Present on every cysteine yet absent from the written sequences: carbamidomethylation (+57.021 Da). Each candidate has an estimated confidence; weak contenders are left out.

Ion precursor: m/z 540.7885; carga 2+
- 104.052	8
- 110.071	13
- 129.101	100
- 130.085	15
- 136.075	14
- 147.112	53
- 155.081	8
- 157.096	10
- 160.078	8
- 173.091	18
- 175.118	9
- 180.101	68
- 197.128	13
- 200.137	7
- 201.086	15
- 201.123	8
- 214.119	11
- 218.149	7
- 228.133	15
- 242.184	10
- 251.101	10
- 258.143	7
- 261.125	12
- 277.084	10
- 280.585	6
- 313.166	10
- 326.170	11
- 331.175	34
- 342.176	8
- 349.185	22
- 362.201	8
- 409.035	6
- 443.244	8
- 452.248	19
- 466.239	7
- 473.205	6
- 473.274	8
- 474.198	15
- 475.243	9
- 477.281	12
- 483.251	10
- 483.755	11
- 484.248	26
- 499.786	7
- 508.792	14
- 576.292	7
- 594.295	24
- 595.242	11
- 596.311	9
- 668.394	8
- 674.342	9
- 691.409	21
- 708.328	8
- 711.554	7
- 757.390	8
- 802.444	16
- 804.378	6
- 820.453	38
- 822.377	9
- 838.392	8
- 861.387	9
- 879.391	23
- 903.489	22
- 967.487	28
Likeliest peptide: IM[Oxidation]ETLKW[Oxidation]K (probable, 90%)
PTMs: oxidation on M2 and oxidation on W7; Chemical formula: C49H81N11O14S; Monoisotopic mass: 1079.5685 Da; Intensity explained: 50%; Bonds covered: 6 of 7; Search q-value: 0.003; Protein's organism: Flavobacterium johnsoniae; Order taken from the database: T4-L5
Peaks accounted for: 129.101 = y1-H2O; 147.112 = y1; 820.453 = y6; 331.175 = y2-H2O; 967.487 = y7; 484.248 = y7 2+; 903.489 = y7-CH4SO; 349.185 = y2; 691.409 = y5; 452.248 = y7-CH4SO 2+; 802.444 = y6-H2O; 130.085 = y1-NH3; 508.792 = prec-CH4SO 2+; 197.128 = b2-CH4SO; 477.281 = y3; 261.125 = b2; 326.170 = b3-CH4SO; 475.243 = y7-H2O 2+; 104.052 = immonium M; 668.394 = b6-CH4SO; 473.205 = b4-H2O

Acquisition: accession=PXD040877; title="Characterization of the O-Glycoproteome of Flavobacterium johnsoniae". Origin (species): Flavobacterium johnsoniae UW101. Sample conditions: strain: UW101; material: soluble fraction; extract: SDS-PAGE gel bands, trypsin digest. The peptides come from proteins digested with trypsin. Data were collected on Orbitrap Fusion Lumos.